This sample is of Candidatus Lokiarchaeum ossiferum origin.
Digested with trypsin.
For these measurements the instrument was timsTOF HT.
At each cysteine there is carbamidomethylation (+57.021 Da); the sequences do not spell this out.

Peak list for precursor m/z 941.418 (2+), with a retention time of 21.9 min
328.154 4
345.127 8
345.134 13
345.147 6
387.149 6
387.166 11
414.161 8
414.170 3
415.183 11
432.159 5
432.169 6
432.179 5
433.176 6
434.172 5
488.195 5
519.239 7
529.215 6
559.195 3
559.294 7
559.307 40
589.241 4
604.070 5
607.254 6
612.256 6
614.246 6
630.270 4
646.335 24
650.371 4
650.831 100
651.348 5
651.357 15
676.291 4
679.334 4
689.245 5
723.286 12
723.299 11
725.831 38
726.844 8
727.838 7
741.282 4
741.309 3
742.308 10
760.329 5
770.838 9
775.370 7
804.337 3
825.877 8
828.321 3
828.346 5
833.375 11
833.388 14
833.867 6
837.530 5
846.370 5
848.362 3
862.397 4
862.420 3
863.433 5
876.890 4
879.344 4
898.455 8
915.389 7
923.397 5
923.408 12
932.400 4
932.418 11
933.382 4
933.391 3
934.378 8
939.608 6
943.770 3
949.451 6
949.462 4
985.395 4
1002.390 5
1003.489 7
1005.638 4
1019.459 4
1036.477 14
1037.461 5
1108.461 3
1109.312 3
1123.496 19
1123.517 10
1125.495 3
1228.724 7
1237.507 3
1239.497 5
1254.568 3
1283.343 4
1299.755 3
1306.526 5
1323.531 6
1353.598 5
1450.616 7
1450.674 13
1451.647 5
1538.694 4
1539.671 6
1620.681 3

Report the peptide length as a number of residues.
It contains 18 residues.

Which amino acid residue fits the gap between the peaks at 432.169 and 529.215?
Spacing 97.046 -> proline (P), residue mass 97.053.

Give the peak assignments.
345.15 [b3], 414.16 [b4-H2O], 415.18 [internal SPTE], 432.17 [b4], 529.22 [b5], 559.31 [y5], 589.24 [internal PTESSS], 612.26 [b6-H2O], 630.27 [b6], 646.34 [y6], 725.83 [y14++], 741.31 [b7-H2O], 760.33 [y15-H2O++], 775.37 [y7], 828.35 [b8-H2O], 833.38 [y16++], 862.42 [y8], 876.89 [y17++], 932.40 [precursor-H2O++], 932.42 [y9-NH3], 933.38 [b9], 949.45 [y9], 1002.39 [b10-H2O], 1019.46 [y10-NH3], 1036.48 [y10], 1123.52 [y11], 1323.53 [b13], 1353.60 [y13], 1450.67 [y14], 1620.68 [b16]

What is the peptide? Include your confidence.
  ESQSPTESSSSESPSLDK (0.99)

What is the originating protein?
UvrABC system protein B (uvrB, A0ABY6HQP4), residues 673 to 690.